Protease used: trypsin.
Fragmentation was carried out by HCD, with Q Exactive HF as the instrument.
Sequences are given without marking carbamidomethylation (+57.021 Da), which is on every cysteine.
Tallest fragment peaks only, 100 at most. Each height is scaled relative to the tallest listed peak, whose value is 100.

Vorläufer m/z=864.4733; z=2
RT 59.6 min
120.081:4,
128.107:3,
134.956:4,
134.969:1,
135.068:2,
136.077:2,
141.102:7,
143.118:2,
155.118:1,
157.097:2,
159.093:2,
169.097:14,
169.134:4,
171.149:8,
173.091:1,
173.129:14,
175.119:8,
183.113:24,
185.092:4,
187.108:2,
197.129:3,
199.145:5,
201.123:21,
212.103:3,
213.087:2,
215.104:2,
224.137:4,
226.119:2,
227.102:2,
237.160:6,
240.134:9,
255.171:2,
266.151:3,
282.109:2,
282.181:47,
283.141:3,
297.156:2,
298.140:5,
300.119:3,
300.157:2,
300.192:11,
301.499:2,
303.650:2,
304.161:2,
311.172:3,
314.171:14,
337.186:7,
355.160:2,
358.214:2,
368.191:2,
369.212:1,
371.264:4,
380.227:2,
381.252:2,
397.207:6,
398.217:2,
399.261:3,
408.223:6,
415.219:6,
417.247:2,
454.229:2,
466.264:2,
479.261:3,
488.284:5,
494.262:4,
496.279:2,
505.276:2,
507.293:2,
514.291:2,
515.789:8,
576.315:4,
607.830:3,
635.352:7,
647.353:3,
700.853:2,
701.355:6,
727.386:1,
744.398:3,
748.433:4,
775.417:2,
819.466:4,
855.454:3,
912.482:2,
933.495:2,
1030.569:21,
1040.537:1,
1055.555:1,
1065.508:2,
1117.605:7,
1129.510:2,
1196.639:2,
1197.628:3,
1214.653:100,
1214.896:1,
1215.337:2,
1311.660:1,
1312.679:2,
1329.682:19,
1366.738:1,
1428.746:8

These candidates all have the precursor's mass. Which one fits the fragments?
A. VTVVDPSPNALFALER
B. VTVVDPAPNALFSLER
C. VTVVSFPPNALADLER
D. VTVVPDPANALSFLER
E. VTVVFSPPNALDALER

A fits best.

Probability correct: 99%
Peak assignments: 1214.65 y11, 282.18 b3-H2O, 183.11 b2-H2O, 201.12 b2, 1030.57 y9, 1329.68 y12, 314.17 int. VVD, 173.13 a2, 300.19 b3, 1428.75 y13, 515.79 y9^2+, 175.12 y1, 171.15 int. VV-CO, 635.35 y5, 1117.61 y10, 415.22 int. TVVD, 488.28 y4, 199.15 int. VV, 748.43 y6, 819.47 y7, 185.09 int. PS, 371.26 a4, 120.08 imm(F), 607.83 y11^2+, 1197.63 y11-NH3, 212.10 int. PN, 300.12 int. DPS, 399.26 b4, 283.14 int. PNA, 514.29 b5, 1196.64 y11-H2O, 213.09 int. DP, 304.16 y2, 417.25 y3, 215.10 int. VD, 187.11 int. VD-CO, 157.10 int. PS-CO, 496.28 b5-H2O, 282.11 int. DPS-H2O, 381.25 b4-H2O, 1311.66 y12-H2O